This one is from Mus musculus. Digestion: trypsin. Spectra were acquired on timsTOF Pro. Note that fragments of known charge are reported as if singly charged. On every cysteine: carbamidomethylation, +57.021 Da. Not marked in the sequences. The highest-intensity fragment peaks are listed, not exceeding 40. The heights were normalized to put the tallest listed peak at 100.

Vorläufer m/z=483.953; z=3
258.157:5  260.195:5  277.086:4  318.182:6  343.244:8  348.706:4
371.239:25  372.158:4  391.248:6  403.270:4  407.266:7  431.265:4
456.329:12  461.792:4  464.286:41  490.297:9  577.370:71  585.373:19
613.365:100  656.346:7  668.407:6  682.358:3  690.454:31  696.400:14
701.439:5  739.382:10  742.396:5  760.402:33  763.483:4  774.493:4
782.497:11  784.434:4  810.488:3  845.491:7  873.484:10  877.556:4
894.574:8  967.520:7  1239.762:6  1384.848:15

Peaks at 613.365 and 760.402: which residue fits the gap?
Gap 147.037: methionine (M) with oxidation, residue mass 147.035.

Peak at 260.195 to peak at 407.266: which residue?
A difference of 147.071 is observed; it matches phenylalanine (F), residue mass 147.068.

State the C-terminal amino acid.
Lysine [K].

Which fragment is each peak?
y(2) 260.195
y(3) 407.266
y(4) 464.286
y(5) 577.370
y(6) 690.454
b(2) 258.157
b(3) 371.239
b(5) 613.365
b(6) 760.402
b(7) 873.484
b(6)-CH4SO 696.400
b(6)-H2O 742.396
a(3) 343.244
a(5) 585.373
a(7) 845.491
internal EM[Oxidation] 277.086
internal LGF 318.182
internal ILGF 431.265

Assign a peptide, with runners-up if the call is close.
RTILEM[Oxidation]ILGFLK (confident, 99%)

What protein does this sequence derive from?
MMS19 nucleotide excision repair protein homolog (Mms19, Q9D071), residues 412 to 423.

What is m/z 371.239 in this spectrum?
The signal at m/z 371.239 corresponds to b(3), namely the first 3 residues (RTI), charge 1+.

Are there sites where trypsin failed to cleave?
Yes: after R1 (1 in all).